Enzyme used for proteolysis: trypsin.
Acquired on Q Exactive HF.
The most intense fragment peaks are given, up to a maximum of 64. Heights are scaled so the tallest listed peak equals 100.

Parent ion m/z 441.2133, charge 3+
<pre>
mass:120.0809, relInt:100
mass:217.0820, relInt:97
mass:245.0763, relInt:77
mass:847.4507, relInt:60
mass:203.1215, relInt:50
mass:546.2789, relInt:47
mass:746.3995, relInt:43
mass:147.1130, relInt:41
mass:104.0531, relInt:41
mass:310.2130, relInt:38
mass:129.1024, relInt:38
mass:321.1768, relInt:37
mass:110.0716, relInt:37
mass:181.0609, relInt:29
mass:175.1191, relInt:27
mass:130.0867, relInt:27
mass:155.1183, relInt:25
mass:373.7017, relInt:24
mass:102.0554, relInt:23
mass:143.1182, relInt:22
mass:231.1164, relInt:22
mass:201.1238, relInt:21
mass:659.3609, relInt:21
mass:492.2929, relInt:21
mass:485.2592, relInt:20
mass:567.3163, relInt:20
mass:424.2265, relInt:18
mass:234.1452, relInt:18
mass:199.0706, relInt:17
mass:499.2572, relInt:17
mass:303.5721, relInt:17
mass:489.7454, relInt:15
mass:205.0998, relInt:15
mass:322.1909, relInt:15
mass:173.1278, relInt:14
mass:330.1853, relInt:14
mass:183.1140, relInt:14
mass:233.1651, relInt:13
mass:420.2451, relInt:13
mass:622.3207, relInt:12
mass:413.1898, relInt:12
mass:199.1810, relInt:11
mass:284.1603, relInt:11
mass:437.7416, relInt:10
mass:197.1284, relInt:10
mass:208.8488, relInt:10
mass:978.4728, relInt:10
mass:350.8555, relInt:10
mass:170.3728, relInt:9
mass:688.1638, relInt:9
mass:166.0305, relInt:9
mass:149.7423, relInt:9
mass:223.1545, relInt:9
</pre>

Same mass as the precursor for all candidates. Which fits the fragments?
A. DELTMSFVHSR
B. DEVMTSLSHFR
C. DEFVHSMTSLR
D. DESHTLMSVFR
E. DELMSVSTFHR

B; DEVMTSLSHFR. For the b and y ions, the match counts are 2 for A, 12 for B, 2 for C, 3 for D and 4 for E.

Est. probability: 99%
What each peak is:
m/z 102.06: immonium E
m/z 104.05: immonium M
m/z 110.07: immonium H
m/z 120.08: immonium F
m/z 173.13: int. SL-CO
m/z 175.12: y1
m/z 183.11: int. SL-H2O
m/z 201.12: int. SL
m/z 203.12: int. VM-CO
m/z 217.08: a2
m/z 231.12: int. VM
m/z 245.08: b2
m/z 321.18: y5-H2O^2
m/z 322.19: y2
m/z 330.19: y5^2
m/z 373.70: y6^2
m/z 424.23: y7^2
m/z 489.75: y8^2
m/z 546.28: y4
m/z 659.36: y5
m/z 746.40: y6
m/z 847.45: y7
m/z 978.47: y8